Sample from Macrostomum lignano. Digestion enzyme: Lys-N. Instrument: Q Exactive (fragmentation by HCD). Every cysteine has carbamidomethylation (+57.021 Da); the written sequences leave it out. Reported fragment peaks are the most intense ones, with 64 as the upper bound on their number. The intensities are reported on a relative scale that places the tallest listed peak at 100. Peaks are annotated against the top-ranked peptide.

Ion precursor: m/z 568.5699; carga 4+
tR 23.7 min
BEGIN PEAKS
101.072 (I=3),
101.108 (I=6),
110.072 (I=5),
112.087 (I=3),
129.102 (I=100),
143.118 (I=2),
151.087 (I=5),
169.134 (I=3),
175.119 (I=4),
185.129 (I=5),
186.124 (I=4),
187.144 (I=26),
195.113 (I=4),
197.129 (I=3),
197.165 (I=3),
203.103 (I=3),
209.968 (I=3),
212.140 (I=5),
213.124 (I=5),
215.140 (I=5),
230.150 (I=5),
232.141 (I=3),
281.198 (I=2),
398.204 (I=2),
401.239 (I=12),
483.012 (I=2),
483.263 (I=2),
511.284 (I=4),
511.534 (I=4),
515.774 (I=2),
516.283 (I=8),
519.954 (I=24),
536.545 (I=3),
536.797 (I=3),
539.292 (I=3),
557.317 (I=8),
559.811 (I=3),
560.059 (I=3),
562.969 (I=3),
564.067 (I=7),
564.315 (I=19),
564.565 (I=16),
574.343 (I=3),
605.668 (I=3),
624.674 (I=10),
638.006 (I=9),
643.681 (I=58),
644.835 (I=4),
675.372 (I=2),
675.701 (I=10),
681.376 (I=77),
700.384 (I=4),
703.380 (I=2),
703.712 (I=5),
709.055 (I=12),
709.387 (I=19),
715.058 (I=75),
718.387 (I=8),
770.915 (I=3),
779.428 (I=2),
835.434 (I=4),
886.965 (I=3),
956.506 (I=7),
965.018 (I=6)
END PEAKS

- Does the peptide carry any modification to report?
  Nope.

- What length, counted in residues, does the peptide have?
  20 residues long.

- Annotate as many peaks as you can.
  immonium Q at 101.072, a(1) at 101.108, immonium R-NH3 at 112.087, y(1) at 175.119, GK internal at 186.124, TL-CO internal at 187.144, TL-H2O internal at 197.129, b(2)-H2O at 212.140, b(2)-NH3 at 213.124, TL internal at 215.140, b(2) at 230.150, y(2) at 232.141, y(7) 2+ at 401.239, y(17) 4+ at 483.012, y(17) 4+ isotope at 483.263, y(18) 4+ at 511.284, y(18) 4+ isotope at 511.534, y(9) 2+ at 516.283, y(13) 3+ at 519.954, y(19) 4+ at 536.545, y(19) 4+ isotope at 536.797, y(5)-NH3 at 557.317, y(14) 3+ at 562.969, prec-H2O 4+ at 564.067, prec-NH3 4+ at 564.315, prec-NH3 4+ isotope at 564.565, y(5) at 574.343, y(15) 3+ at 605.668, y(16) 3+ at 624.674, y(17) 3+ at 643.681, y(11) 2+ at 644.835, y(18) 3+ at 681.376, y(19) 3+ at 715.058, y(13)-NH3 2+ at 770.915, y(13) 2+ at 779.428, y(14)-NH3 2+ at 835.434, y(17)-NH3 2+ at 956.506, y(17) 2+ at 965.018

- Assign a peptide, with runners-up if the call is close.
  KTLGGKEIRQETENISVRGR
Assignment confidence: 0.99